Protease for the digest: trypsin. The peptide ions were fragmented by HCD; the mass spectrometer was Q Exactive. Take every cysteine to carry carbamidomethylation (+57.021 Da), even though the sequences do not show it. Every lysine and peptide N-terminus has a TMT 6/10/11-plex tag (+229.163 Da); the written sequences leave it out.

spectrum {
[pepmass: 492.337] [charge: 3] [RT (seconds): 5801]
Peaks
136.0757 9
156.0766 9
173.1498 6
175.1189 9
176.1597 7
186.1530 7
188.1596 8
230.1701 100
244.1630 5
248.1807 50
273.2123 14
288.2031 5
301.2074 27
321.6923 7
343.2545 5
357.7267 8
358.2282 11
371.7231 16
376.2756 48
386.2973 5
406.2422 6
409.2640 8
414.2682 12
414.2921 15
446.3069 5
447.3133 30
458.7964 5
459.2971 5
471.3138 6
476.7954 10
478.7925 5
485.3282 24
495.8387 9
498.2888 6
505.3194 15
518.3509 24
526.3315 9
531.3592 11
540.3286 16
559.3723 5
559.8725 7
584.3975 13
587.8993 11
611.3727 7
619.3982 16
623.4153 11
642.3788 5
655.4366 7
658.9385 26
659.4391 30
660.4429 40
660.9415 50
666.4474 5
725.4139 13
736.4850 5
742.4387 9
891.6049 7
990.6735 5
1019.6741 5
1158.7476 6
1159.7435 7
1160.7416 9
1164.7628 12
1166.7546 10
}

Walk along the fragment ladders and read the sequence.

The precursor, m/z 492.337 with charge state 3+, has neutral mass 1473.989 Da.

y series, read from the C-terminus, beginning at water plus a proton (19.018):
y1 376.2756: +357.2578 = K(+229.16)
y(n) 891.6049: +515.3293 = a gap (residues unknown)
y(n) 990.6735: +99.0686 = V
Last y ion to whole peptide (MH+): 484.32 = a gap consistent with R + V, after taking off the terminal +229.16

From a start of one proton (1.007), the b ions read from the N-terminal end:
b1 301.2074: +300.2001 = A with the terminal +229.16
b2 414.2921: +113.0847 = L/I
b3 485.3282: +71.0361 = A
b4 584.3975: +99.0693 = V
b5 655.4366: +71.0391 = A
Step from the last b ion to MH+ less water: 801.55 = a gap (residues unknown)

b 655.4366 plus y 376.2756 differs from the neutral mass plus two protons by 444.29 = a gap consistent with K(+229.16) + S

These steps get as far as ALAVA<444.29>K, leaving the gaps open. Each L may be isoleucine.

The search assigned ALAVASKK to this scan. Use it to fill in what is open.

SK[TMT6plex] accounts for the 444.29 gap (calc. 444.290).
Peptide mass: 1473.985 Da (calculated).

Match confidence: 99%
What each peak is:
230.1701	tag ion
376.2756	y1
301.2074	b1
485.3282	b3
414.2921	b2
273.2123	a1
584.3975	b4
587.8993	y7 2+
531.3592	y6 2+
495.8387	y5 2+
891.6049	y4
655.4366	b5
446.3069	y4 2+
990.6735	y5
386.2973	a2